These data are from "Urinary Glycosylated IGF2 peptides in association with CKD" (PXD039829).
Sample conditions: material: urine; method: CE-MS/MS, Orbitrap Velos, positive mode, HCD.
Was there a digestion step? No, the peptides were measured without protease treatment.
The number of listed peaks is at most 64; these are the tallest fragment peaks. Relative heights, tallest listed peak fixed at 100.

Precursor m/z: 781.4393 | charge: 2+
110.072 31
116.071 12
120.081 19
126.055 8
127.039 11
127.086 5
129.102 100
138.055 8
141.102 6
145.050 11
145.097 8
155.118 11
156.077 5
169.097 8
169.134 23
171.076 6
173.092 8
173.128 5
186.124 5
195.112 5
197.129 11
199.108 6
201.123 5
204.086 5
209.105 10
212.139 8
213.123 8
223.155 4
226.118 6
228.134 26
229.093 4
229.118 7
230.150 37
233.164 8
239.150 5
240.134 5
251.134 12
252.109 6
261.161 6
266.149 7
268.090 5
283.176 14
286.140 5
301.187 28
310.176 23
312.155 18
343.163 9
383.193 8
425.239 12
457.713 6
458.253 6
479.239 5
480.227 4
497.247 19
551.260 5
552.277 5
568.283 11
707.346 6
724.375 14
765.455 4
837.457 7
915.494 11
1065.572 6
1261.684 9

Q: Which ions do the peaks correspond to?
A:
- y4, 497.25
- y5, 568.28
- y7, 724.38
- y8, 837.46
- y10, 1065.57
- y12, 1261.68
- b2, 230.15
- b3, 301.19
- y2-18, 228.13
- y2-17, 229.12
- y3-17, 343.16
- y4-18, 479.24
- y5-17, 551.26
- y7-17, 707.35
- b2-18, 212.14
- b2-17, 213.12
- b3-18, 283.18
- internal-PVD, 312.16
- internal-APVD, 383.19
- internal-PVDL, 425.24
- immonium H, 110.07

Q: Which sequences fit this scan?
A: TKAPVDLLGVAHNNL, confident, 99%